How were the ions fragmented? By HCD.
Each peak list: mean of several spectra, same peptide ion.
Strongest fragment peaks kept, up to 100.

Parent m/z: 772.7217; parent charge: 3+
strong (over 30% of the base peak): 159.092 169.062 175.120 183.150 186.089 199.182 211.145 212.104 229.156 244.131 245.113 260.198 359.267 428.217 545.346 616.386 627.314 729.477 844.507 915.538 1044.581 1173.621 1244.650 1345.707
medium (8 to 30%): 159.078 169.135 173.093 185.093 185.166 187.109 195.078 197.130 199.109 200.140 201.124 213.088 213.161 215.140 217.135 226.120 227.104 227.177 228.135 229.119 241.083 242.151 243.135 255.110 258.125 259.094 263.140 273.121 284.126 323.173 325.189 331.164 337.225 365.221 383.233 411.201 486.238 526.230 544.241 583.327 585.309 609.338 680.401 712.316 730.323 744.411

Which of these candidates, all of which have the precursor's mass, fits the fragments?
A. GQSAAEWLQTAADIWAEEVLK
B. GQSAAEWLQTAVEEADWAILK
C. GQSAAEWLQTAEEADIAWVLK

C. Matches (b and y ions) = 9 for A, 8 for B and 15 for C.

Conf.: 99%
What each peak is: 159.078 (SA internal) | 159.092 (imm W) | 169.062 (b2-NH3) | 173.093 (TA internal) | 185.166 (VL-CO internal) | 186.089 (b2) | 201.124 (DI-CO internal) | 213.161 (VL internal) | 229.119 (DI internal) | 241.083 (EE-H2O internal) | 242.151 (LQ internal) | 255.110 (b3-H2O) | 258.125 (AW internal) | 259.094 (EE internal) | 260.198 (y2) | 273.121 (b3) | 359.267 (y3) | 486.238 (DIAW internal) | 526.230 (b6-H2O) | 544.241 (b6) | 545.346 (y4) | 616.386 (y5) | 712.316 (b7-H2O) | 729.477 (y6) | 730.323 (b7) | 844.507 (y7) | 915.538 (y8) | 1044.581 (y9) | 1173.621 (y10) | 1244.650 (y11) | 1345.707 (y12)